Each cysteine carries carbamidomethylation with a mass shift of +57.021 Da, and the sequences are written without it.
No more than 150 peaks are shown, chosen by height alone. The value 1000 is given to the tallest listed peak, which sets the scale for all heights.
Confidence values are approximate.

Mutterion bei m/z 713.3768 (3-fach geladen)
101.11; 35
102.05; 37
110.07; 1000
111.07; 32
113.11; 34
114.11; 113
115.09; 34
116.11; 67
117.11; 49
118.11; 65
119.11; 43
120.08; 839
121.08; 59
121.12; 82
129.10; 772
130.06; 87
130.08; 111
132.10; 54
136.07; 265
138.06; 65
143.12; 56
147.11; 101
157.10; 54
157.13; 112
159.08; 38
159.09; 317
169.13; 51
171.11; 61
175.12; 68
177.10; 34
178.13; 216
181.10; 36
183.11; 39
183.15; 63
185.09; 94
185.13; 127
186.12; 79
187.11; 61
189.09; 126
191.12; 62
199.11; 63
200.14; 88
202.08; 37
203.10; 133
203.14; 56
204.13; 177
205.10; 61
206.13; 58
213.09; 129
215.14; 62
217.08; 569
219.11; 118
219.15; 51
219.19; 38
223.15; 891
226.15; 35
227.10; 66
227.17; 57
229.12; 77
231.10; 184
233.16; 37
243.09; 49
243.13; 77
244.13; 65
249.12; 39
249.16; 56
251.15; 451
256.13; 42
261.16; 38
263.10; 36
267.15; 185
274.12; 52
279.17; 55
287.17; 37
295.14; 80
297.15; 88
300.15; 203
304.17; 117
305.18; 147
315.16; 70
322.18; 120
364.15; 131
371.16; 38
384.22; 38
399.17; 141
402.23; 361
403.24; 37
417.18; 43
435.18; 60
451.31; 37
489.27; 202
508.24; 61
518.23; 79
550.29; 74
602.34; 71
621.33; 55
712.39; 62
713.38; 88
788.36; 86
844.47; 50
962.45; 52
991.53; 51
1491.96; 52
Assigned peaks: 147.11 -> y1 +K, 204.13 -> y2 +G, 305.18 -> y3 +T, 402.23 -> y4 +P, 489.27 -> y5 +S, 602.34 -> y6 +I, 844.47 -> y8 +LE, 991.53 -> y9 +F, 251.15 -> b2 +HI, 322.18 -> b3 +A, 550.29 -> b5 +LD, 621.33 -> b6 +A, 129.10 -> y1-H2O, 130.08 -> y1-NH3, 186.12 -> y2-H2O, 187.11 -> y2-NH3, 287.17 -> y3-H2O, 384.22 -> y4-H2O, 304.17 -> b3-H2O, 223.15 -> a2, 157.10 -> internal SP-CO, 157.13 -> internal IA-CO, 159.08 -> internal TG, 171.11 -> internal PT-CO, 181.10 -> internal PT-H2O, 185.09 -> internal SP, 185.13 -> internal IA, 199.11 -> internal PT, 200.14 -> internal AK, 213.09 -> internal PD, 215.14 -> internal LE-CO, 226.15 -> internal KP, 229.12 -> internal LD, 233.16 -> internal FL-CO, 243.13 -> internal LE, 256.13 -> internal PTG, 261.16 -> internal FL, 300.15 -> internal ALD, 315.16 -> internal DAK, 399.17 -> internal PDW, 788.36 -> internal PDWFLE, 101.11 -> Imm-K, 102.05 -> Imm-E, 110.07 -> Imm-H, 120.08 -> Imm-F, 159.09 -> Imm-W, 111.07 -> Imm-H M+1, 121.08 -> Imm-F M+1, 403.24 -> y4 M+1
ID: HIALDAKPDWFLEISPTGK (confidence 99%)
Calculated mass: 2137.1208 Da
Precursor mass error: -5.7 ppm
Bond coverage: 12 of 18

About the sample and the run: Organisms in this study: Rattus norvegicus and Clonorchis sinensis. Proteins in urea lysis buffer were acetone precipitated, reduced, alkylated and trypsin digested, then desalted on Strata X SPE. NanoLC (EASY-nLC 1000, C18) coupled to an LTQ Orbitrap Elite, data-dependent top-20 HCD. Recorded for this sample: time: adult stage. The protein sample was treated with trypsin for digestion. Spectra from LTQ Orbitrap Elite.